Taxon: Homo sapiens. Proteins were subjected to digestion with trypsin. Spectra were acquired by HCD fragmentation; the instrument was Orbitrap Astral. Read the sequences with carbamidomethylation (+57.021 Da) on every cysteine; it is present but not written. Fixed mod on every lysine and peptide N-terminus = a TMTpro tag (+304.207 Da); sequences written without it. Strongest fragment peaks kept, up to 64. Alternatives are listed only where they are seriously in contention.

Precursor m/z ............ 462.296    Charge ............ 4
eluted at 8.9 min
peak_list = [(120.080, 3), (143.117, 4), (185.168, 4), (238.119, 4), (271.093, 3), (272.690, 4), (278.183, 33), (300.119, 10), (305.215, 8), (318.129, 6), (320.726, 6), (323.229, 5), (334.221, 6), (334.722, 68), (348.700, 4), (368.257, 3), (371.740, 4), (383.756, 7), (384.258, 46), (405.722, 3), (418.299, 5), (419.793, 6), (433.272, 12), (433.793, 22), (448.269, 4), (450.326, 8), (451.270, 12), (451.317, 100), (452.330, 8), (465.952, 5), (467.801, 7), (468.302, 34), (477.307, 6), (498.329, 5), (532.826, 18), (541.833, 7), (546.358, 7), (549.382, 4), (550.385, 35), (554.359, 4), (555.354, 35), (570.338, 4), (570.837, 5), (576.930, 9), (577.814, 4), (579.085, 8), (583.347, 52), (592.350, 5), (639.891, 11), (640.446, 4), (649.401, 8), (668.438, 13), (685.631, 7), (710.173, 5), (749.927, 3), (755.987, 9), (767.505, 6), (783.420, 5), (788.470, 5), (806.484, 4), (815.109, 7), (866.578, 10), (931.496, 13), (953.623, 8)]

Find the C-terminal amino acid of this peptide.
Residue: lysine (K).

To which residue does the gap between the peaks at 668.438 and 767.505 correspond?
The residue mass of valine (V) is 99.068, which matches the gap of 99.067.

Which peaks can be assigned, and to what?
y1 +K = 451.317 | y2 +V = 550.385 | b1 +L = 418.299 | b2 +H = 555.354 | b2^2 = 278.183 | b3 +I = 668.438 | b3^2 = 334.722 | b4 +V = 767.505 | b4^2 = 384.258 | b5 +V = 866.578 | b5^2 = 433.793 | b6^2 +S = 477.307 | b7^2 +E = 541.833 | b8^2 +T = 592.350 | b6-18^2 = 468.302 | b7-18^2 = 532.826 | b8-18^2 = 583.347 | b9-18^2 = 639.891 | a3 = 640.446 | internal SET-18 = 300.119 | internal SET = 318.129 | cleaved tag = 305.215

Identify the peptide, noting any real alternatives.
LHIVVSETLVK [almost certain]

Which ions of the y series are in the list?
y1 and y2.